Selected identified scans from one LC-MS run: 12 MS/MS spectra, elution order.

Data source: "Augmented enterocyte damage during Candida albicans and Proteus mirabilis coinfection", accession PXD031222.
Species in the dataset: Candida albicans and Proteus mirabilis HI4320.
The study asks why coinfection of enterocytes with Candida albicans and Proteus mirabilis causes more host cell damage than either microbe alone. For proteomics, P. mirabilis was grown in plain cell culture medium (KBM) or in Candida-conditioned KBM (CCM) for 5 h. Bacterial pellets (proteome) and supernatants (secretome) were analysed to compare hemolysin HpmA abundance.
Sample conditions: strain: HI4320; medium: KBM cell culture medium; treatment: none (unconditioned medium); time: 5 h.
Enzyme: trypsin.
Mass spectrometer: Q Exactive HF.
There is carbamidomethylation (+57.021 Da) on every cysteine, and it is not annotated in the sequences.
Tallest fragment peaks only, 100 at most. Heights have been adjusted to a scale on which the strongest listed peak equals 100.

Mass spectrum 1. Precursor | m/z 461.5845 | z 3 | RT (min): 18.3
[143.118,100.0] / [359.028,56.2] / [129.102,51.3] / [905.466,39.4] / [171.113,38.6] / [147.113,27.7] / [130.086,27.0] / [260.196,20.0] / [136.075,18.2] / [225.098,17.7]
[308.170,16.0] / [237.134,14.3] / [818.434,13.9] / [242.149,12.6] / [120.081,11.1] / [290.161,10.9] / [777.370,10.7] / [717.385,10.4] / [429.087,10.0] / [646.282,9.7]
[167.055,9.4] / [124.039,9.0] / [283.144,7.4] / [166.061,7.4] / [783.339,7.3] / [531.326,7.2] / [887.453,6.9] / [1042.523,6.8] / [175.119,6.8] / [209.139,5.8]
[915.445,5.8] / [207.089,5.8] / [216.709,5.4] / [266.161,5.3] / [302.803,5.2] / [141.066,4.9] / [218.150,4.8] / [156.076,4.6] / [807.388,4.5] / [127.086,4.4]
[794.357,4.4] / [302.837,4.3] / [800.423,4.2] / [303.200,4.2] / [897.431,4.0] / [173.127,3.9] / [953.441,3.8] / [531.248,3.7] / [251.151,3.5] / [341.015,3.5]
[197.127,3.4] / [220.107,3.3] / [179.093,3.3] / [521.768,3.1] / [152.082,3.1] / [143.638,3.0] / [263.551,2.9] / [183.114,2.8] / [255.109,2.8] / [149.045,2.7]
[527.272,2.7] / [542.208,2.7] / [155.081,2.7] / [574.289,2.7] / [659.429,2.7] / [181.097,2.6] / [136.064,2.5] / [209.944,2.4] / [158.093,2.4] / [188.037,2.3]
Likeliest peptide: AVAVHSTADRDLK
Estimated confidence: confident
Labelled peaks: 129.102: y1-H2O, 130.086: y1-NH3, 143.118: a2, 147.113: y1, 171.113: b2, 207.089: internal HS-H2O, 209.139: internal VH-CO, 225.098: internal HS, 237.134: internal VH, 242.149: b3, 260.196: y2, 308.170: internal AVH, 521.768: y9(2+), 531.326: y4, 717.385: y6, 800.423: y7-H2O, 818.434: y7, 887.453: y8-H2O, 905.466: y8, 1042.523: y9

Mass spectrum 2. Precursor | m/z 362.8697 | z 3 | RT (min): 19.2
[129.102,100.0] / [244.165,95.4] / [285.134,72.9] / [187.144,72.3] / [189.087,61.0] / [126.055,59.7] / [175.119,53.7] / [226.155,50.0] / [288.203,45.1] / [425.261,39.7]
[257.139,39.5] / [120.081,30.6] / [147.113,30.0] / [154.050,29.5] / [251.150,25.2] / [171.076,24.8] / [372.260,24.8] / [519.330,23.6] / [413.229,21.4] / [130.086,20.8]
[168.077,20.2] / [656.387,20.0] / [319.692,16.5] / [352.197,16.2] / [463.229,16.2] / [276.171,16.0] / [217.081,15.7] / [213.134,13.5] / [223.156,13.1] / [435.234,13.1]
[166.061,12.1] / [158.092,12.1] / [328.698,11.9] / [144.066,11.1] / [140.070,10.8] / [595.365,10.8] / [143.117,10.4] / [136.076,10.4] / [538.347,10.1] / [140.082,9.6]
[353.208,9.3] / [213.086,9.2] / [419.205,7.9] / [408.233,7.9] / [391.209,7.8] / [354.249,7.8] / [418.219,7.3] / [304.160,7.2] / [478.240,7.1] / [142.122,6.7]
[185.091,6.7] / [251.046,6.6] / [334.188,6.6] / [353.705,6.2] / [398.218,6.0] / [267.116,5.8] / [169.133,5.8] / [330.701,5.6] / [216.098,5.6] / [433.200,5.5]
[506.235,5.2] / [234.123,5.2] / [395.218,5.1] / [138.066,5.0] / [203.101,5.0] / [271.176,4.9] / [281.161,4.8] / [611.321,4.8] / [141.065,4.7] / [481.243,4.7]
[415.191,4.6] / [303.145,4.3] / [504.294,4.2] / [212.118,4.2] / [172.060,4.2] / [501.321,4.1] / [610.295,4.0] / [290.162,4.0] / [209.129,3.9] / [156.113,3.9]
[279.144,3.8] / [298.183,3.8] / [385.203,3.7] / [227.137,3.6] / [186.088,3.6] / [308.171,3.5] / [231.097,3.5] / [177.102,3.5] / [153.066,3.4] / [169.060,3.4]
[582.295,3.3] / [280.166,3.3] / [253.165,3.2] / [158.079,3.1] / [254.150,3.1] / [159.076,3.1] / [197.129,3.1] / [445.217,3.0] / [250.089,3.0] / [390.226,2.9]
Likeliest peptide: SETIHFKPK
Estimated confidence: confident
Labelled peaks: 120.081: imm F, 129.102: y1-H2O, 130.086: y1-NH3, 147.113: y1, 189.087: a2, 217.081: b2, 226.155: y2-H2O, 227.137: y2-NH3, 244.165: y2, 328.698: y5(2+), 334.188: internal TIH-H2O, 352.197: internal TIH, 354.249: y3-H2O, 372.260: y3, 398.218: internal IHF, 413.229: internal HFK, 481.243: internal ETIH, 501.321: y4-H2O, 519.330: y4, 656.387: y5

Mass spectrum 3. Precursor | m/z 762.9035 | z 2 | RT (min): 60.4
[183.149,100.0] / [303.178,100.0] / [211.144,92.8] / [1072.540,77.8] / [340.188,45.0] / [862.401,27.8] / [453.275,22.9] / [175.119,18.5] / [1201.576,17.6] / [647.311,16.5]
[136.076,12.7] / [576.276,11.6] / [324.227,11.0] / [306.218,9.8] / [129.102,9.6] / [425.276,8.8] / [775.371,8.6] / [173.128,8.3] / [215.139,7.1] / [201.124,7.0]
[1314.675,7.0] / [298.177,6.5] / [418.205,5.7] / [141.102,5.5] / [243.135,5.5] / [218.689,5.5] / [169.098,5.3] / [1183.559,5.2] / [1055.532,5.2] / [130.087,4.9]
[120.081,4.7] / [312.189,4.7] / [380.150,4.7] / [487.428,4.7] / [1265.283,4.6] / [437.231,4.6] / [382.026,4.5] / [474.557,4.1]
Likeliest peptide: LPIEPISQASADQR
Estimated confidence: confident
Labelled peaks: 173.128: internal IS-CO, 175.119: y1, 183.149: a2, 201.124: internal IS, 211.144: b2, 215.139: internal IE-CO, 243.135: internal IE, 298.177: internal PIS, 303.178: y2, 306.218: b3-H2O, 324.227: b3, 340.188: internal PIE, 418.205: y3, 425.276: a4, 453.275: b4, 576.276: y5, 647.311: y6, 775.371: y7, 862.401: y8, 1072.540: y10, 1201.576: y11, 1314.675: y12

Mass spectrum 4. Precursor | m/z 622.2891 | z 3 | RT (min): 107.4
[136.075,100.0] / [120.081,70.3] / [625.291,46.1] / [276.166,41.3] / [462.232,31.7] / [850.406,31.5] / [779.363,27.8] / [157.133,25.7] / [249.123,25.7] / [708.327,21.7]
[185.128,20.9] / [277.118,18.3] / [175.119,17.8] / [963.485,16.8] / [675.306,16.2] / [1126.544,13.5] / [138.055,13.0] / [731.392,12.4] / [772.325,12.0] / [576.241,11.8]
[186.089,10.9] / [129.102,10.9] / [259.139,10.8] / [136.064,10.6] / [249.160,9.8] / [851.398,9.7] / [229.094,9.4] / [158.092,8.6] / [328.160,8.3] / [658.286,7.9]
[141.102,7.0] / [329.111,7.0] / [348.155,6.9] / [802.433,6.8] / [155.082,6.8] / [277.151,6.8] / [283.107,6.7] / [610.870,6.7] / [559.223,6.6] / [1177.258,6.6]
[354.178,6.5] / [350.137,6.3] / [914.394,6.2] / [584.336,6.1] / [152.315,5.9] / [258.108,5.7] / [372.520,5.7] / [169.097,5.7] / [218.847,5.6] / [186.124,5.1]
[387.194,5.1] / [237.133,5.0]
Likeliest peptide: FEANNVYLAAM(ox)YGETR
Estimated confidence: confident
Labelled peaks: 120.081: imm F, 136.075: imm Y, 157.133: internal LA-CO, 158.092: y1-NH3, 175.119: y1, 185.128: internal LA, 186.089: internal AN, 229.094: internal NN, 249.123: a2, 259.139: y2-NH3, 276.166: y2, 277.118: b2, 328.160: internal NNV, 348.155: b3, 350.137: internal YGE, 387.194: y3-H2O, 462.232: y4, 576.241: b5, 625.291: y5, 658.286: b6-NH3, 675.306: b6, 708.327: y6-CH4SO, 772.325: y6, 779.363: y7-CH4SO, 850.406: y8-CH4SO, 914.394: y8, 963.485: y9-CH4SO, 1126.544: y10-CH4SO

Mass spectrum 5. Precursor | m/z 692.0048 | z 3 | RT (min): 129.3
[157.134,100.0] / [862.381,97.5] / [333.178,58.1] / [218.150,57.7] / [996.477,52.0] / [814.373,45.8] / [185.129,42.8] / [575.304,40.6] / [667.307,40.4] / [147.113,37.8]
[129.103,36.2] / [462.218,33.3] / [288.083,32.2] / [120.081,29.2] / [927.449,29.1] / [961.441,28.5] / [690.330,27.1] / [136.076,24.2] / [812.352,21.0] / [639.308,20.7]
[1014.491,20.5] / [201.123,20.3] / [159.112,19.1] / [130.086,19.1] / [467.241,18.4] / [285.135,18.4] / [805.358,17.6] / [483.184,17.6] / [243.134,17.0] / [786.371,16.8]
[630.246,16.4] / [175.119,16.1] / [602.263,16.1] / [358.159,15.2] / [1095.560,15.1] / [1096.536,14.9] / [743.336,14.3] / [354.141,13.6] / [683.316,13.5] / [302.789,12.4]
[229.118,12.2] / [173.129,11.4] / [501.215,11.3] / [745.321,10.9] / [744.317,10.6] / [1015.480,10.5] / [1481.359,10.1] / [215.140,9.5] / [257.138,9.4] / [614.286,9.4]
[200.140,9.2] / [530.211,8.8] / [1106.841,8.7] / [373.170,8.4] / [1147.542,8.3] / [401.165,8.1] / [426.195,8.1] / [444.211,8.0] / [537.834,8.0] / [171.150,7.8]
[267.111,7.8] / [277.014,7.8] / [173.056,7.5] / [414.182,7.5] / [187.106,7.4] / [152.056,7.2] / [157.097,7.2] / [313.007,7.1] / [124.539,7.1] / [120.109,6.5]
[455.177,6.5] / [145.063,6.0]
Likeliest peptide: ALESEHFISVVGDDLEDAK
Estimated confidence: confident
Labelled peaks: 120.081: imm F, 129.103: y1-H2O, 130.086: y1-NH3, 147.113: y1, 157.097: internal VG, 157.134: a2, 159.112: internal SV-CO, 173.056: internal GD, 185.129: b2, 187.106: internal SV, 200.140: y2-H2O, 201.123: y2-NH3, 215.140: internal LE-CO, 218.150: y2, 229.118: internal DL, 243.134: internal LE, 257.138: internal HF-CO, 267.111: internal EH, 285.135: internal HF, 288.083: internal GDD, 333.178: y3, 354.141: internal SEH, 358.159: internal DLE, 401.165: internal GDDL, 444.211: y4-H2O, 462.218: y4, 483.184: internal ESEH, 575.304: y5, 639.308: a6, 667.307: b6, 690.330: y6, 805.358: y7, 814.373: b7, 862.381: y8, 927.449: b8, 961.441: y9, 996.477: b9-H2O, 1014.491: b9, 1147.542: y11

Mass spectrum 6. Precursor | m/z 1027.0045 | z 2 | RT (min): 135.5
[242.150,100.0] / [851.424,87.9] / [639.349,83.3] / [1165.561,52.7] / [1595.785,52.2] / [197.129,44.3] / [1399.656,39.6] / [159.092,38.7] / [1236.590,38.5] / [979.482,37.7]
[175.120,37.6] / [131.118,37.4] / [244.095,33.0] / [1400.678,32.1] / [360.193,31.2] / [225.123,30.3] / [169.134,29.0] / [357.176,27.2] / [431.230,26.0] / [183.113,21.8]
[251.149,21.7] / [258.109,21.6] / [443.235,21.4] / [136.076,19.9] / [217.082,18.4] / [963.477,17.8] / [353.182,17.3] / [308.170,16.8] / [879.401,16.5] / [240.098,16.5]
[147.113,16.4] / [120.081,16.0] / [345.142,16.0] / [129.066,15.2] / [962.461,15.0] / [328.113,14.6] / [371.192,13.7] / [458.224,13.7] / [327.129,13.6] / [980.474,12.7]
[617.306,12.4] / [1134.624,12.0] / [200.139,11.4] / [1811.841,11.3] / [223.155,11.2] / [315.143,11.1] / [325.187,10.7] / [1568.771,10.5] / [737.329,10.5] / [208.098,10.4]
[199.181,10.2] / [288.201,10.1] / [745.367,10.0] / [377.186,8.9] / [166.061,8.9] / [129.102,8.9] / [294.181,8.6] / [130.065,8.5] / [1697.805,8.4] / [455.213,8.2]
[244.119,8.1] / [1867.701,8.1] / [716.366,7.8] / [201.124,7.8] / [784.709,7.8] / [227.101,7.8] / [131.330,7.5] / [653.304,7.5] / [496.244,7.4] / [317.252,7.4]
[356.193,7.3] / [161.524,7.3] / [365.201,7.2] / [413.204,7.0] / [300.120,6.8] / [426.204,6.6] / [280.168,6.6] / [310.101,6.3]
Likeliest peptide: IQDTPVYAWQPDSTYIR
Estimated confidence: confident
Labelled peaks: 136.076: imm Y, 159.092: imm W, 169.134: internal PV-CO, 175.120: y1, 197.129: internal PV, 217.082: internal DT, 225.123: b2-NH3, 242.150: b2, 244.095: internal QD, 288.201: y2, 300.120: internal PDS, 315.143: internal WQ, 327.129: internal QDT-H2O, 345.142: internal QDT, 357.176: b3, 360.193: internal PVY, 413.204: internal DTPV, 431.230: internal PVYA, 458.224: b4, 617.306: internal PVYAW, 639.349: y5, 745.367: internal PVYAWQ, 851.424: y7, 962.461: y8-NH3, 979.482: y8, 1165.561: y9, 1236.590: y10, 1399.656: y11, 1595.785: y13, 1811.841: y15

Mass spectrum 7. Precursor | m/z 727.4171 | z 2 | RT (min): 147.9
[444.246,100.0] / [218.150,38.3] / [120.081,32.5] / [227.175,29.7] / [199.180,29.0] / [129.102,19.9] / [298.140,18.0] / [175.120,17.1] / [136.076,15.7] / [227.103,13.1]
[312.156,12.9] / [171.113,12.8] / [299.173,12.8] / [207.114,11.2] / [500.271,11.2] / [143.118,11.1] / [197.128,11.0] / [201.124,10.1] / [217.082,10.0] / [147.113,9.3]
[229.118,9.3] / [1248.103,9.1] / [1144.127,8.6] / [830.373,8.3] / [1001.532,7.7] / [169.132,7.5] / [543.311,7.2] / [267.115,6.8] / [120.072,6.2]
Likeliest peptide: LGIDTLINAVPEAK
Estimated confidence: probable
Labelled peaks: 129.102: y1-H2O, 143.118: a2, 147.113: y1, 169.132: internal VP-CO, 171.113: b2, 197.128: internal VP, 199.180: internal LI-CO, 201.124: y2-NH3, 217.082: internal DT, 218.150: y2, 227.103: internal PE, 227.175: internal LI, 229.118: internal ID, 298.140: internal PEA, 299.173: internal INA, 444.246: y4, 500.271: b5, 543.311: y5

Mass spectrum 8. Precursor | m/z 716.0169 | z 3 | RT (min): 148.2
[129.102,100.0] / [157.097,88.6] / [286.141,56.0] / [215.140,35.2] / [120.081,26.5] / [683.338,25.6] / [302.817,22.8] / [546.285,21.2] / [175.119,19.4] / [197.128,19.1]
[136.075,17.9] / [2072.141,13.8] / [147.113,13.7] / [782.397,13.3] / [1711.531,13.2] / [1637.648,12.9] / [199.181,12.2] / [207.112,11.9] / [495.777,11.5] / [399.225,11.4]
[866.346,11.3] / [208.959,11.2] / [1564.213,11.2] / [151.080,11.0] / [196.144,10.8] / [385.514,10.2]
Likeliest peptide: GVEIIGVSMDSEFVHNAWR
Estimated confidence: probable
Labelled peaks: 120.081: imm F, 129.102: a2, 157.097: b2, 175.119: y1, 286.141: b3, 399.225: b4, 546.285: y4, 683.338: y5, 782.397: y6

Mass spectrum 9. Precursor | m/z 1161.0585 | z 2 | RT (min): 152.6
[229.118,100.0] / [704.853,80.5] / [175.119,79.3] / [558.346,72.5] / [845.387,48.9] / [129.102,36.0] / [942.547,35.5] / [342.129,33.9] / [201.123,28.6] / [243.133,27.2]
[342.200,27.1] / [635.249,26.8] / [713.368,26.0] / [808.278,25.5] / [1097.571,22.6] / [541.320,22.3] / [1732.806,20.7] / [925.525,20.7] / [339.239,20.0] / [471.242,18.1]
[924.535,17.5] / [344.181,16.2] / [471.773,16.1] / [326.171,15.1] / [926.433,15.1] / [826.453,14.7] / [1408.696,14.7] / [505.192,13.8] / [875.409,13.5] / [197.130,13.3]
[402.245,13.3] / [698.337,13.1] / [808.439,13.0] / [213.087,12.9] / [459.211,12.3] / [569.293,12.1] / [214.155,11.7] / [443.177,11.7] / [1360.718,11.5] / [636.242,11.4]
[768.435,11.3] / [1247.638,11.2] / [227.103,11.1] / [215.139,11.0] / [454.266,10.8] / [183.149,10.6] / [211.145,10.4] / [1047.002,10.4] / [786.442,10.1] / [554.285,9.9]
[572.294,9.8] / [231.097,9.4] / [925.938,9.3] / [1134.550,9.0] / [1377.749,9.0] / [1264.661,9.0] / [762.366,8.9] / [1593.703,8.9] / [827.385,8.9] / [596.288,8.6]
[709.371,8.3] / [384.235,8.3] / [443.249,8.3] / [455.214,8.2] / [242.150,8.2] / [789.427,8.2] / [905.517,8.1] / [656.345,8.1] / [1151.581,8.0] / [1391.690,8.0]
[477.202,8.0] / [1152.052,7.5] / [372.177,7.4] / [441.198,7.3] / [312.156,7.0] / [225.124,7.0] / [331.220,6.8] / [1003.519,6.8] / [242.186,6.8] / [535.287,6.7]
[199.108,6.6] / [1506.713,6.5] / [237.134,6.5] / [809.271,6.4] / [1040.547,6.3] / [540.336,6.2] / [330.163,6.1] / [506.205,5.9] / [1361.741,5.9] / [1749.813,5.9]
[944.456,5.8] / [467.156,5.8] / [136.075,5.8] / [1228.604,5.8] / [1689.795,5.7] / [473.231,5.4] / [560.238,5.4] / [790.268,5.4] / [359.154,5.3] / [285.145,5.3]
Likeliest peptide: VEIETPEDYMGDVIGDLNRR
Estimated confidence: confident
Labelled peaks: 136.075: imm Y, 175.119: y1, 199.108: internal TP, 201.123: a2, 213.087: internal ET-H2O, 215.139: internal EI-CO, 225.124: internal EI-H2O, 227.103: internal PE, 229.118: b2, 231.097: internal ET, 243.133: internal EI, 326.171: internal IET-H2O, 331.220: y2, 342.129: internal PED, 342.200: b3, 344.181: internal IET, 372.177: internal EIE, 384.235: internal LNR, 443.177: internal TPED, 443.249: a4, 467.156: internal DYMG, 471.242: b4, 505.192: internal PEDY, 540.336: y4-H2O, 541.320: y4-NH3, 554.285: b5-H2O, 558.346: y4, 572.294: b5, 656.345: y5-NH3, 704.853: y12(2+), 713.368: y6-NH3, 762.366: y13(2+), 826.453: y7-NH3, 875.409: y15(2+), 924.535: y8-H2O, 925.525: y8-NH3, 925.938: y16(2+), 926.433: y16(2+) M+1, 942.547: y8, 1040.547: y9-NH3, 1047.002: y18(2+), 1097.571: y10-NH3, 1152.052: prec-H2O(2+), 1228.604: y11-NH3, 1408.696: y12, 1732.806: y15-NH3, 1749.813: y15
Likely also present: QLINTVHVDMLIVPLKDDEE, 2+, precursor 1161.10. Ions: 242.150: b2, 635.249: y5, 845.387: y7, 905.517: b8, 944.456: y8, 1151.581: b10, 1264.661: b11, 1377.749: b12

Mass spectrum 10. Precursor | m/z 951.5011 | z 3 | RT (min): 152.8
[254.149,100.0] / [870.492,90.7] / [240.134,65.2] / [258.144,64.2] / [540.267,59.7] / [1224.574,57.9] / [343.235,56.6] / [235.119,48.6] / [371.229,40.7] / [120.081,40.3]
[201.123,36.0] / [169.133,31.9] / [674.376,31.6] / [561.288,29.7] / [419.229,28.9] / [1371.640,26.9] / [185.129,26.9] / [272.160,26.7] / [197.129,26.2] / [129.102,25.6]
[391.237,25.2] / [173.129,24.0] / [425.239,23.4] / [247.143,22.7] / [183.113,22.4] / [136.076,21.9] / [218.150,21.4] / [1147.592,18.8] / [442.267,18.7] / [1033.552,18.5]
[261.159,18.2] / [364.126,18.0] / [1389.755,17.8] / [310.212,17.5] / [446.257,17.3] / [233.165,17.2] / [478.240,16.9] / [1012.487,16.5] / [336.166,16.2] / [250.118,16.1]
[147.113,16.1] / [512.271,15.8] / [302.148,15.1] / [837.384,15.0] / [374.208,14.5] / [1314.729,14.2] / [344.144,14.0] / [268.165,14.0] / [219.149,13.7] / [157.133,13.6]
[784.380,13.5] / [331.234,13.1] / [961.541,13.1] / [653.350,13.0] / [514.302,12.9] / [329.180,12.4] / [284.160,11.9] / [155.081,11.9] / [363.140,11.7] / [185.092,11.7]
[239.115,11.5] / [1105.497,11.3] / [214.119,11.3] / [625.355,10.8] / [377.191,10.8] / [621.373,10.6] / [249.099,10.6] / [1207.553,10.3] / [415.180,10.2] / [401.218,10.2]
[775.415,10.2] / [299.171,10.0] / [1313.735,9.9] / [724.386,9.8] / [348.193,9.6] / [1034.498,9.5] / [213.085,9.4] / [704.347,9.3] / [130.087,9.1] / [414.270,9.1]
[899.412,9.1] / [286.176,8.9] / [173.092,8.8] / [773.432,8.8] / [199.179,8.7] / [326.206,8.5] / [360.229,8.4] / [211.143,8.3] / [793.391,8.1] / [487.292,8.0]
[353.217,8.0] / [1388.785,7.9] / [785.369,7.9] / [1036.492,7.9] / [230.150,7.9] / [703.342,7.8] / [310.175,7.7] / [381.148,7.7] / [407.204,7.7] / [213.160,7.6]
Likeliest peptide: LSGLIAAPHTPFAADGSVNYPVIDDIAK
Estimated confidence: confident
Labelled peaks: 120.081: imm F, 129.102: y1-H2O, 130.087: y1-NH3, 136.076: imm Y, 147.113: y1, 173.129: a2, 183.113: b2-H2O, 201.123: b2, 218.150: y2, 230.150: a3, 240.134: b3-H2O, 258.144: b3, 310.212: internal PVI, 329.180: y6-NH3(2+), 331.234: y3, 336.166: internal PHT, 343.235: a4, 344.144: internal IDD, 353.217: b4-H2O, 371.229: b4, 377.191: internal AAPH, 407.204: internal APHT, 415.180: internal DDIA, 425.239: internal PVID, 446.257: y4, 540.267: internal PVIDD, 561.288: y5, 653.350: internal PVIDDI, 674.376: y6, 773.432: y7, 870.492: y8, 961.541: b10, 1033.552: y9, 1147.592: y10

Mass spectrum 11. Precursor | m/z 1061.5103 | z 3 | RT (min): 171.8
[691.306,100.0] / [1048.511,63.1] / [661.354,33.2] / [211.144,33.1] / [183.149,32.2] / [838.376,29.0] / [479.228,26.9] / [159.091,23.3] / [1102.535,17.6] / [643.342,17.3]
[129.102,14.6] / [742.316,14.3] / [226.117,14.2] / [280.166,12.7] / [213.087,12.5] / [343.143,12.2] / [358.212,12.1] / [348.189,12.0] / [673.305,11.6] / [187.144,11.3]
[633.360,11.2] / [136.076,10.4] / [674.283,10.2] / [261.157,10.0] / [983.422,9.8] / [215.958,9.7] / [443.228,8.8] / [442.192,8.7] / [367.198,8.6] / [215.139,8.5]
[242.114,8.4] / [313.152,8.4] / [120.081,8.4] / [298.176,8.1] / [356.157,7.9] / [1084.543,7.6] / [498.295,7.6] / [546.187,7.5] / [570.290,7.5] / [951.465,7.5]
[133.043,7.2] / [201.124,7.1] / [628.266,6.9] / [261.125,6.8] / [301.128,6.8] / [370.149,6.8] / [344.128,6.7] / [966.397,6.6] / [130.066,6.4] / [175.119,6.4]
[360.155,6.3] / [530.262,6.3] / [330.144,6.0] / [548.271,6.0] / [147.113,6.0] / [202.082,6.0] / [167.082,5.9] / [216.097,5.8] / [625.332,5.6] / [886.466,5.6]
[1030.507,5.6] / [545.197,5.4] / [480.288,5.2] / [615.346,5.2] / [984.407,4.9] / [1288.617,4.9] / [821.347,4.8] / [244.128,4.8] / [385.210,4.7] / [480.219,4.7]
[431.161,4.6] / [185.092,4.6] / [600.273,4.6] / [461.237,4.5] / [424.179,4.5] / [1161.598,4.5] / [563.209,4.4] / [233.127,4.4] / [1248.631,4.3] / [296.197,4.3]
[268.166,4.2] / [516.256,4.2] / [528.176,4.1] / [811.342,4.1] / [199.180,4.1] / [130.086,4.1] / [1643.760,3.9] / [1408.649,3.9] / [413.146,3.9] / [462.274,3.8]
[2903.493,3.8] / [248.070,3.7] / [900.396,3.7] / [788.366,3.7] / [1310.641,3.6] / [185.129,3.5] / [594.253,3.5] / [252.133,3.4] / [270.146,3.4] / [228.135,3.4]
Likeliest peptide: YPSLSLPQSEWNSATLCSLPLFPDMSNK
Estimated confidence: confident
Labelled peaks: 120.081: imm F, 129.102: y1-H2O, 130.086: y1-NH3, 133.043: imm C(cam), 136.076: imm Y, 147.113: y1, 159.091: imm W, 167.082: internal PS-H2O, 183.149: internal LP-CO, 185.092: internal PS, 187.144: internal TL-CO, 201.124: internal SL, 202.082: internal NS, 211.144: internal LP, 213.087: internal PD, 215.139: internal TL, 216.097: internal QS, 226.117: internal PQ, 233.127: a2, 244.128: y2-NH3, 248.070: internal CS, 261.125: b2, 261.157: y2, 280.166: internal PSL-H2O, 298.176: internal PSL, 301.128: internal WN, 313.152: internal PQS, 330.144: b3-H2O, 344.128: internal PDM, 348.189: y3, 358.212: internal PLF, 360.155: internal FPD, 385.210: internal PSLS, 431.161: internal PDMS, 442.192: internal PQSE, 443.228: b4-H2O, 461.237: b4, 479.228: y4, 498.295: internal PSLSL, 530.262: b5-H2O, 548.271: b5, 570.290: internal PLFPD, 594.253: y5, 633.360: a6, 643.342: b6-H2O, 661.354: b6, 673.305: y6-H2O, 674.283: y6-NH3, 691.306: y6, 742.316: internal PQSEWN, 821.347: y7-NH3, 838.376: y7, 886.466: b8, 951.465: y8, 1030.507: y9-H2O, 1048.511: y9, 1084.543: b10-H2O, 1102.535: b10, 1161.598: y10, 1248.631: y11, 1288.617: b11, 1408.649: y12, 1643.760: b15-H2O

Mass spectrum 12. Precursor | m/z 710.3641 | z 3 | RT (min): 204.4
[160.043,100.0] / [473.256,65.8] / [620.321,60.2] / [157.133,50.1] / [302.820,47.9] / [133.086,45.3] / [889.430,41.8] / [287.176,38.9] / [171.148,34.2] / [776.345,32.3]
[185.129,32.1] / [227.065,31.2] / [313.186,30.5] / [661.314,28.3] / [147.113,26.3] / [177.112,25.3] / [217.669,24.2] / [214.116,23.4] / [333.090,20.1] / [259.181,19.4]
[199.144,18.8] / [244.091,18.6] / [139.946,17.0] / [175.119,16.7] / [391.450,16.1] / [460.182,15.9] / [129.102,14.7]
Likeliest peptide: VVNVGDVVEVMVLDIDEER
Estimated confidence: probable
Labelled peaks: 171.148: a2, 175.119: y1, 199.144: b2, 313.186: b3, 661.314: y5, 776.345: y6, 889.430: y7